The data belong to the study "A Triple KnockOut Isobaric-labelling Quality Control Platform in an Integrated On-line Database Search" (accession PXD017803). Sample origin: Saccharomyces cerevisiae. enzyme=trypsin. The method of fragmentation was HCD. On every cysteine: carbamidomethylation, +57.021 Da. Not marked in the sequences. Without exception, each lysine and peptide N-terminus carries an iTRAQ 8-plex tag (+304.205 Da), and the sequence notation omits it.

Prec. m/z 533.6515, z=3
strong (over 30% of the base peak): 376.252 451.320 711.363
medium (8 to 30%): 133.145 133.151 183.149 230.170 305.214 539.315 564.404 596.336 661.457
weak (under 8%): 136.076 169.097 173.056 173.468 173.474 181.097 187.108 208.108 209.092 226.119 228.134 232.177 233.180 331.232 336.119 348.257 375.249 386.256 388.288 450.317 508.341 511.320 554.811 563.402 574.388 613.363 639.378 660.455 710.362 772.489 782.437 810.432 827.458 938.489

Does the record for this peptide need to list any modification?
No, there is none to report.

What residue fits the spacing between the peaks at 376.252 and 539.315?
The observed gap, 163.063, agrees with the residue mass of tyrosine (Y), 163.063.

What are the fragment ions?
y1 +K = 451.320 | y2 +L = 564.404 | y3 +P = 661.457 | y3^2 = 331.232 | b1 +A = 376.252 | b2 +Y = 539.315 | b3 +G = 596.336 | b4 +D = 711.363 | b5 +V = 810.432 | b6 +Q = 938.489 | y4-17 = 772.489 | a1 = 348.257 | a2 = 511.320 | a5 = 782.437 | internal GD = 173.056 | internal QP = 226.119 | internal VQ = 228.134 | internal YGD = 336.119 | immonium Y = 136.076 | whole tag = 305.214

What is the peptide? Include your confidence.
AYGDVQPLK
Conf.: 99%

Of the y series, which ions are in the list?
y1, y2 and y3.